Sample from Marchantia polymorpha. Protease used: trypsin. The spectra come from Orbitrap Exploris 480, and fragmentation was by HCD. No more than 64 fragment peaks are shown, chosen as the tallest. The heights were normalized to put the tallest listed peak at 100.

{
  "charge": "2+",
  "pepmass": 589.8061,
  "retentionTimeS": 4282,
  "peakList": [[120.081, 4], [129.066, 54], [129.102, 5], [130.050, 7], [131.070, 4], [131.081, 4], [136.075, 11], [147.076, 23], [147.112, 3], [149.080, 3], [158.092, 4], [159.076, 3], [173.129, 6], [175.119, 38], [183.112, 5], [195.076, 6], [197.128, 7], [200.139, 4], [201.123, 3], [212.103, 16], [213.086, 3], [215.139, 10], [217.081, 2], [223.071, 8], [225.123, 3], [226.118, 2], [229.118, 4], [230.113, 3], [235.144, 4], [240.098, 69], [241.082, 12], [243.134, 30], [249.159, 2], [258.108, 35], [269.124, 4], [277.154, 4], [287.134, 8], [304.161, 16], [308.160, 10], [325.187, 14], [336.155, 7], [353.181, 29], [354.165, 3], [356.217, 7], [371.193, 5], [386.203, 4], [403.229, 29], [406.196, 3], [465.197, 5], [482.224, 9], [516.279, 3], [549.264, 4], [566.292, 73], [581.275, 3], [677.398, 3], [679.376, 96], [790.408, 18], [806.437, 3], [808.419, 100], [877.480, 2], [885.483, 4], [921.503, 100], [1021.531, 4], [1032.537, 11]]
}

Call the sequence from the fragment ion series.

The neutral mass calculated from the precursor m/z 589.8061 and charge 2+ is 1177.598 Da.

y series, C-terminal residue first, counted from water plus a proton (19.018):
y1 175.119: +156.101 = R
y2 304.161: +129.042 = E
y3 403.229: +99.068 = V
y4 566.292: +163.063 = Y
y5 679.376: +113.084 = L/I
y6 808.419: +129.043 = E
y7 921.503: +113.084 = L/I
Delta mass, final y ion to intact peptide (MH+): 257.10 = perhaps A + W, or E + Q (order unknown)

For the b series, read from the N-terminus and start from a proton (1.007):
b2 258.108: +257.101 = perhaps A + W, or E + Q (order unknown)
b3 371.193: +113.085 = L/I

Sequence with mass gaps: [257.101 Da]LELYVER. Read L as L or I.

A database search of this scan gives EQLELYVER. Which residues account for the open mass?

257.101: EQ, 257.101 by calculation
The peptide's calculated mass is 1177.598 Da.

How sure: 99%
Peak assignments:
- 136.075: immonium Y
- 158.092: y1-NH3
- 175.119: y1
- 201.123: internal-VE-CO
- 215.139: internal-LE-CO
- 225.123: internal-LE-H2O
- 229.118: internal-VE
- 230.113: a2
- 240.098: b2-H2O
- 241.082: b2-NH3
- 243.134: internal-LE
- 249.159: internal-LY-CO
- 258.108: b2
- 277.154: internal-LY
- 287.134: y2-NH3
- 304.161: y2
- 353.181: b3-H2O
- 354.165: b3-NH3
- 356.217: internal-LEL
- 371.193: b3
- 386.203: y3-NH3
- 403.229: y3
- 406.196: internal-ELY
- 482.224: b4-H2O
- 516.279: y8-H2O++
- 549.264: y4-NH3
- 566.292: y4
- 679.376: y5
- 790.408: y6-H2O
- 808.419: y6
- 921.503: y7
- 1032.537: y8-NH3